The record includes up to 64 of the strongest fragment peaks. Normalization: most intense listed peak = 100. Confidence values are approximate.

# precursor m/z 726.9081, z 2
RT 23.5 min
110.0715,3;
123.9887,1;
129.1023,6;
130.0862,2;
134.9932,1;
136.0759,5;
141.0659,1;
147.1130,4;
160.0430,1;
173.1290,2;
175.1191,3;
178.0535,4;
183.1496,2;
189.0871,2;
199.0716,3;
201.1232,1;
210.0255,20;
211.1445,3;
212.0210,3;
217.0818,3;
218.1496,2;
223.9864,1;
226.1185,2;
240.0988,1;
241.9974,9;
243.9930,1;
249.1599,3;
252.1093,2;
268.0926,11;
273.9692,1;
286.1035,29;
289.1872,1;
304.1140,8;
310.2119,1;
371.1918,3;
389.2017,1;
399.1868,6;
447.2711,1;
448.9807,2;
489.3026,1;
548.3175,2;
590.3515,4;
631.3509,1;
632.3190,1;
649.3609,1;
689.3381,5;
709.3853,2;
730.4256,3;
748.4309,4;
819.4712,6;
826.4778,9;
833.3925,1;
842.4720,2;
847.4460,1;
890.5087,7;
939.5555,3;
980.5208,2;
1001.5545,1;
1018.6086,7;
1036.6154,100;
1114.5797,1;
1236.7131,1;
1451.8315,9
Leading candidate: DTSIPLVHTTVAAK
Probability correct: 99%
Mods: none; Mass error: +2.2 ppm; Backbone bonds with an ion: 10 of 13; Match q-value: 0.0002; Protein match: mitochondrial processing peptidase (ACA1_296910, L8HK40); Taxon: Acanthamoeba castellanii
Fragment assignments:
110.0715,3 = Imm-H;
123.9887,1 = none;
129.1023,6 = y1-18;
130.0862,2 = y1-17;
134.9932,1 = none;
136.0759,5 = none;
141.0659,1 = none;
147.1130,4 = y1;
160.0430,1 = none;
173.1290,2 = none;
175.1191,3 = none;
178.0535,4 = none;
183.1496,2 = internal IP-28;
189.0871,2 = a2;
199.0716,3 = b2-18;
201.1232,1 = y2-17;
210.0255,20 = none;
211.1445,3 = internal IP;
212.0210,3 = none;
217.0818,3 = b2;
218.1496,2 = y2;
223.9864,1 = none;
226.1185,2 = none;
240.0988,1 = none;
241.9974,9 = none;
243.9930,1 = none;
249.1599,3 = none;
252.1093,2 = none;
268.0926,11 = none;
273.9692,1 = none;
286.1035,29 = b3-18;
289.1872,1 = y3;
304.1140,8 = b3;
310.2119,1 = internal PLV;
371.1918,3 = none;
389.2017,1 = none;
399.1868,6 = b4-18;
447.2711,1 = internal PLVH;
448.9807,2 = none;
489.3026,1 = y5;
548.3175,2 = internal PLVHT;
590.3515,4 = y6;
631.3509,1 = none;
632.3190,1 = none;
649.3609,1 = none;
689.3381,5 = none;
709.3853,2 = none;
730.4256,3 = none;
748.4309,4 = none;
819.4712,6 = none;
826.4778,9 = y8;
833.3925,1 = none;
842.4720,2 = none;
847.4460,1 = none;
890.5087,7 = none;
939.5555,3 = y9;
980.5208,2 = none;
1001.5545,1 = none;
1018.6086,7 = y10-18;
1036.6154,100 = y10;
1114.5797,1 = none;
1236.7131,1 = none;
1451.8315,9 = none

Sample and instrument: Derived from Acanthamoeba castellanii str. Neff. enzyme=trypsin.